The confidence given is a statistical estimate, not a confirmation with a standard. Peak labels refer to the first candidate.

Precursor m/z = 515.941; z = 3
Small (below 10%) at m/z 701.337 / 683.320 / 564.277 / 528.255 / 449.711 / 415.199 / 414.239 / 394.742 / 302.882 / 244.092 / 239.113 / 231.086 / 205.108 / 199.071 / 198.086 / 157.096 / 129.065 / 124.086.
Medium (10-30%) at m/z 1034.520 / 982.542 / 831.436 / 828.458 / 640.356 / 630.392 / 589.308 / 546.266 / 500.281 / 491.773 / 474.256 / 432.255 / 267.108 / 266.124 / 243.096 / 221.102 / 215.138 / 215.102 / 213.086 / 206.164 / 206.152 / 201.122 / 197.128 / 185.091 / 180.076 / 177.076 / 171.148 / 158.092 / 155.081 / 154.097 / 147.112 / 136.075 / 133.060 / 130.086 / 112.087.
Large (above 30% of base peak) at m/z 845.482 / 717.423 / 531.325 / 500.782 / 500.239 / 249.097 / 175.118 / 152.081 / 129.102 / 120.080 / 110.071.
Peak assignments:
  110.071 imm(H)
  112.087 imm(R-NH3)
  152.081 a1
  157.096 SP-CO internal
  158.092 y1-NH3
  175.118 y1
  180.076 b1
  185.091 SP internal
  201.122 SI internal
  239.113 a2
  249.097 b2-H2O
  266.124 HQ internal
  267.108 b2
  415.199 b7++
  432.255 y4
  449.711 b8-H2O++
  491.773 y9++
  531.325 y5
  546.266 b5-H2O
  564.277 b5
  630.392 y6
  640.356 y12++
  683.320 b6-H2O
  701.337 b6
  717.423 y7
  828.458 y8-NH3
  845.482 y8
  982.542 y9
Assignment: (ac)-HSPSIHQSVVAVSR (prob. 85%)
Modified residues: acetylation on the N-terminus | Chemical formula: C66H108N22O21 | Matched intensity: 55% | Bonds covered: 9 of 13 | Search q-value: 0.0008 | Protein: Glycogen debranching enzyme (Agl, F8VPN4) | Protein positions: 735-748 | Organism: Mus musculus | Neutral mass: 1544.801 Da

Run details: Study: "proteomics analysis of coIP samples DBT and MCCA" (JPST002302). This sample is of Mus musculus origin. The sample: genotype: wild type; treatment: anti-MCCA antibody pull-down. Cleavage enzyme: trypsin. How were the spectra acquired? On Q Exactive, using HCD.